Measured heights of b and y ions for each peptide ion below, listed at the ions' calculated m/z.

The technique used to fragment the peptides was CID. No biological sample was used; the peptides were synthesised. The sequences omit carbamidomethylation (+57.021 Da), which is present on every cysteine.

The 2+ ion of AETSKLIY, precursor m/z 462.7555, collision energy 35
182.081|58% "y(1)"
201.087|28% "b(2)"
295.165|11% "y(2)"
302.135|6% "b(3)"
315.676|1% "b(6)++"
362.716|3% "y(6)++"
372.219|14% "b(7)++"
389.167|2% "b(4)"
408.249|2% "y(3)"
427.237|2% "y(7)++"
517.262|3% "b(5)"
536.344|3% "y(4)"
623.376|11% "y(5)"
630.346|12% "b(6)"
724.424|70% "y(6)"
743.430|100% "b(7)"

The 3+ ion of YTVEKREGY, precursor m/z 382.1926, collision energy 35
182.081|2% "y(1)"
265.118|11% "b(2)"
326.674|9% "y(5)++"
391.196|5% "y(6)++"
440.730|100% "y(7)++"
482.248|4% "b(8)++"
491.254|96% "y(8)++"
652.341|1% "y(5)"

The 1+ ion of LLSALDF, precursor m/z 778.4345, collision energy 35
227.175|3% "b(2)"
281.113|4% "y(2)"
314.207|3% "b(3)"
385.245|31% "b(4)"
394.197|5% "y(3)"
465.234|4% "y(4)"
498.329|56% "b(5)"
552.266|23% "y(5)"
613.356|100% "b(6)"
665.350|2% "y(6)"

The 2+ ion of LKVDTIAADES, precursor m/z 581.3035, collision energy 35
235.092|9% "y(2)"
242.186|12% "b(2)"
341.255|5% "b(3)"
350.119|20% "y(3)"
371.229|5% "b(7)++"
406.747|2% "b(8)++"
421.157|19% "y(4)"
456.282|20% "b(4)"
464.261|17% "b(9)++"
492.194|66% "y(5)"
524.761|9% "y(10)++"
528.782|70% "b(10)++"
557.329|20% "b(5)"
605.278|12% "y(6)"
670.413|100% "b(6)"
706.325|13% "y(7)"
741.451|66% "b(7)"
812.488|81% "b(8)"
821.352|5% "y(8)"
920.421|20% "y(9)"
927.515|45% "b(9)"
1048.516|2% "y(10)"
1056.557|16% "b(10)"

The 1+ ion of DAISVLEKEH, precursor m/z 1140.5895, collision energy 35
387.187|2% "b(4)"
413.214|8% "y(3)"
486.256|4% "b(5)"
542.257|5% "y(4)"
599.340|4% "b(6)"
655.341|11% "y(5)"
728.383|10% "b(7)"
754.409|5% "y(6)"
841.441|9% "y(7)"
856.477|7% "b(8)"
954.525|4% "y(8)"
985.520|100% "b(9)"
1025.563|25% "y(9)"

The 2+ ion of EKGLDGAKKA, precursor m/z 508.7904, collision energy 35
218.150|22% "y(2)"
444.269|67% "y(9)++"
464.267|100% "b(9)++"
474.303|78% "y(5)"
543.277|33% "b(5)"
589.330|22% "y(6)"
759.436|78% "y(8)"
799.431|22% "b(8)"